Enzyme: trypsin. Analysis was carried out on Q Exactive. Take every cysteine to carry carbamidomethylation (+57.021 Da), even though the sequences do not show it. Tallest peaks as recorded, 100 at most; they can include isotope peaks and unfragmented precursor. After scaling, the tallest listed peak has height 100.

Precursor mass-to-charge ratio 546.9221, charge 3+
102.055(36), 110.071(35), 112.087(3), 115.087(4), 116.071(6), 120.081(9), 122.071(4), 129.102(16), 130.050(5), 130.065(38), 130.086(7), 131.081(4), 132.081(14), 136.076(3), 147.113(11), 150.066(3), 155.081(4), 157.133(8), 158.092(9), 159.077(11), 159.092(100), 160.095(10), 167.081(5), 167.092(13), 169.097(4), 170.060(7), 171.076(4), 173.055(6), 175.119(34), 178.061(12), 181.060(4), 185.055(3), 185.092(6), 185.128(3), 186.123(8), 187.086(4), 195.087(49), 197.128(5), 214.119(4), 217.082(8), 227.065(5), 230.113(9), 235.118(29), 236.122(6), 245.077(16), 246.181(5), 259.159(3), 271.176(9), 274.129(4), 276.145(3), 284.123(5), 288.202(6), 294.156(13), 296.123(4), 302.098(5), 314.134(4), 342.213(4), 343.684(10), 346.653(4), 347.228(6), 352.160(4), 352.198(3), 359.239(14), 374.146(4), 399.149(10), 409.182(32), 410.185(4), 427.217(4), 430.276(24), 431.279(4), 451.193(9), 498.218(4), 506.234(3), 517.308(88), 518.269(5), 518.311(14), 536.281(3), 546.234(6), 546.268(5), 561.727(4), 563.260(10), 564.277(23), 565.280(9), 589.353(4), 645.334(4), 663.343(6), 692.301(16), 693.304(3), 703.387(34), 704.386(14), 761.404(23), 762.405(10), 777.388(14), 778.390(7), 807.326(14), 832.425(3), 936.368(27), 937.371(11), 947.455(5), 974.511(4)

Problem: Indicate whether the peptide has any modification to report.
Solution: No modification to report.

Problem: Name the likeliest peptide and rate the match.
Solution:
1) GHVDPGEDEWSAALR (secure)

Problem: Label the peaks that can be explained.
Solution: 102.055 -> Imm-E, 110.071 -> Imm-H, 112.087 -> Imm-R-17, 131.081 -> int SA-28, 155.081 -> int PG, 157.133 -> int AL-28, 158.092 -> y1-17, 159.077 -> int SA, 159.092 -> Imm-W, 160.095 -> Imm-W iso1, 167.092 -> a2, 175.119 -> y1, 185.128 -> int AL, 195.087 -> b2, 217.082 -> int ED-28, 227.065 -> int ED-18, 230.113 -> int SAA, 245.077 -> int ED, 259.159 -> y5^2, 271.176 -> y2-17, 276.145 -> b3-18, 284.123 -> int PGE, 288.202 -> y2, 294.156 -> b3, 302.098 -> int GED, 342.213 -> y3-17, 343.684 -> y6-17^2, 346.653 -> b7^2, 352.160 -> int HVD, 352.198 -> y6^2, 359.239 -> y3, 399.149 -> int DPGE, 409.182 -> b4, 410.185 -> b4 iso1, 430.276 -> y4, 431.279 -> y4 iso1, 506.234 -> b5, 517.308 -> y5, 518.311 -> y5 iso1, 561.727 -> b10^2, 563.260 -> b6, 692.301 -> b7, 693.304 -> b7 iso1, 703.387 -> y6, 704.386 -> y6 iso1, 807.326 -> b8, 832.425 -> y7, 936.368 -> b9, 937.371 -> b9 iso1, 947.455 -> y8